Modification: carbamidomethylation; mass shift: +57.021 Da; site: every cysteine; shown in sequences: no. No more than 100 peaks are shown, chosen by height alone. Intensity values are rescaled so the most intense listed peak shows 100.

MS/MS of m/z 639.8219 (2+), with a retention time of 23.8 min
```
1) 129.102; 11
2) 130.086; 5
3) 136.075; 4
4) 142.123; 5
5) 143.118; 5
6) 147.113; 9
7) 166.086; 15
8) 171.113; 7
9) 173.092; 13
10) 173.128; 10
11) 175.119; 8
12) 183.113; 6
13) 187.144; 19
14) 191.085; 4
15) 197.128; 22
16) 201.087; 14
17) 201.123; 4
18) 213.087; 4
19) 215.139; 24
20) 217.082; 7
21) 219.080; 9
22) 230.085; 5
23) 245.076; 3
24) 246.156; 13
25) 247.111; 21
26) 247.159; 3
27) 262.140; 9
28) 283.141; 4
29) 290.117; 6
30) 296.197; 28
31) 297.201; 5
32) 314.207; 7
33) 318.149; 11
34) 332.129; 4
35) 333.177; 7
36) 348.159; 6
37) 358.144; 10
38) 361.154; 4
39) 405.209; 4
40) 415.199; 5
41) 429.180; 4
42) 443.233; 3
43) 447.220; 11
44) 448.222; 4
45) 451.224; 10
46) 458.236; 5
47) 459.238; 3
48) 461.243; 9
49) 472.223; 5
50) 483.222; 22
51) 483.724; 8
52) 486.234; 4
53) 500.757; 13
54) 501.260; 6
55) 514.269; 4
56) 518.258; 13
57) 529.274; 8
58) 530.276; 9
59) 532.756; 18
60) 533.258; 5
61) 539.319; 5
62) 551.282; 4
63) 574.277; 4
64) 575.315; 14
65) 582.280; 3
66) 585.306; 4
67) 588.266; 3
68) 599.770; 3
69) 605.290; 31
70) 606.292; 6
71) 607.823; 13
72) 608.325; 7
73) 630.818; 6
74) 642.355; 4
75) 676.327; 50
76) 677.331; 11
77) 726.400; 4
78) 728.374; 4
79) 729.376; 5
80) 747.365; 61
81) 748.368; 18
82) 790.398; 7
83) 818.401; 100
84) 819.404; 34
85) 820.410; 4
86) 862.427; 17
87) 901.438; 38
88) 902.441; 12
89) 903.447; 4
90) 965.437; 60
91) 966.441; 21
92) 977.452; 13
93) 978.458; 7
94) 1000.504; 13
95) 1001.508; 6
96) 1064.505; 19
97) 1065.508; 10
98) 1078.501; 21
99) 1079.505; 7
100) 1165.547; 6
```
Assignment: LTVM(+15.99)AAASANADK
Estimated confidence: very strong
Calculated mass: 1277.6286 Da; Precursor mass error: +0.5 ppm; Cleavages seen: 12 of 12; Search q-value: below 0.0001; Residues the ladder does not order: none
Interpreted peaks: 129.102 is y1-H2O, 130.086 is y1-NH3, 147.113 is y1, 173.128 is internal-TV-CO, 183.113 is internal-TV-H2O, 187.144 is a2, 191.085 is internal-M(+15.99)A-CO, 197.128 is b2-H2O, 201.123 is internal-TV, 215.139 is b2, 219.080 is internal-M(+15.99)A, 247.111 is internal-VM(+15.99), 262.140 is y2, 290.117 is internal-M(+15.99)AA, 296.197 is b3-H2O, 297.201 is b3-H2O+i, 314.207 is b3, 318.149 is internal-VM(+15.99)A, 333.177 is y3, 348.159 is internal-TVM(+15.99), 361.154 is internal-M(+15.99)AAA, 443.233 is b4-H2O, 447.220 is y4, 448.222 is y4+i, 451.224 is y10-CH4SO^2, 461.243 is b4, 483.222 is y10^2, 483.724 is y10^2+i, 500.757 is y11-CH4SO^2, 501.260 is y11-CH4SO^2+i, 514.269 is b5-H2O, 518.258 is y5, 532.756 is y11^2, 533.258 is y11^2+i, 539.319 is b6-CH4SO, 574.277 is y12-H2O^2, 585.306 is b6-H2O, 588.266 is y6-NH3, 605.290 is y6, 606.292 is y6+i, 607.823 is parent-CH4SO^2, 608.325 is parent-CH4SO^2+i, 630.818 is parent-H2O^2, 676.327 is y7, 677.331 is y7+i, 747.365 is y8, 748.368 is y8+i, 818.401 is y9, 819.404 is y9+i, 820.410 is y9+2i, 901.438 is y10-CH4SO, 902.441 is y10-CH4SO+i, 903.447 is y10-CH4SO+2i, 965.437 is y10, 966.441 is y10+i, 1000.504 is y11-CH4SO, 1001.508 is y11-CH4SO+i, 1064.505 is y11, 1065.508 is y11+i, 1165.547 is y12
Apparently also in the isolation window: AETDDATGLTER (2+, m/z 639.79): 175.119 is y1, 201.087 is b2, 405.209 is y3, 575.315 is y5, 862.427 is y8, 977.452 is y9, 1078.501 is y10

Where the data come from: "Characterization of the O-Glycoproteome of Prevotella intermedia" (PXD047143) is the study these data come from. Sample source (organism): Prevotella intermedia ATCC 25611 = DSM 20706. Recorded for this sample: strain: ATCC 25611. The digest was prepared with trypsin. Instrument = Orbitrap Fusion Lumos.